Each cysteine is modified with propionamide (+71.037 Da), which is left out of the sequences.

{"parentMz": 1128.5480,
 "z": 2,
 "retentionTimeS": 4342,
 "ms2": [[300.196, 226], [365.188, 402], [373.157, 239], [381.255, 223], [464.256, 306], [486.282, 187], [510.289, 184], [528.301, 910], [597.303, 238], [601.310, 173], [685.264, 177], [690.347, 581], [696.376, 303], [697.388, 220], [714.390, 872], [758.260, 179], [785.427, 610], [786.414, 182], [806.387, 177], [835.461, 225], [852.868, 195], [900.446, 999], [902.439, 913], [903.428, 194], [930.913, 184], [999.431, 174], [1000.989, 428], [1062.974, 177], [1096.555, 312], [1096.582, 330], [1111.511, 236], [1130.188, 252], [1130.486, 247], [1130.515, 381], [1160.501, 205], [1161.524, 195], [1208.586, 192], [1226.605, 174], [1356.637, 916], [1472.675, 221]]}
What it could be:
1. VVTVEWADPVEEPDPEVM[Oxidation]AK, high
Bond coverage: 10 of 19 | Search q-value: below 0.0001 | Protein match: Heterogeneous nuclear ribonucleoprotein R (HNRNPR, O43390) | Taxon: Homo sapiens | Precursor neutral mass: 2255.081 Da | Order taken from the database: V1-T3, V4-E5, P9-V10, P13-D14, P15-E16, M18-K20
Interpreted peaks:
300.196: b3
365.188: y3
381.255: b4-18
464.256: y4
510.289: b5-18
528.301: b5
690.347: y6
696.376: b6-18
714.390: b6
785.427: b7
900.446: b8
902.439: y8
1096.555: b10
1160.501: y10
1356.637: y12

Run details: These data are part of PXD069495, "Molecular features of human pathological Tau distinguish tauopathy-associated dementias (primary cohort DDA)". organism=Homo sapiens. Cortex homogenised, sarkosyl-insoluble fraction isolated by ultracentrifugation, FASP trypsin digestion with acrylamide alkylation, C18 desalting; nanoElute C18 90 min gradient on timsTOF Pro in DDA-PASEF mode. Conditions of this sample: material: cerebral cortex; clinical group: chronic traumatic encephalopathy; extract: sarkosyl-insoluble fraction. Enzymatic digestion was performed using trypsin. The measurements were made on timsTOF Pro.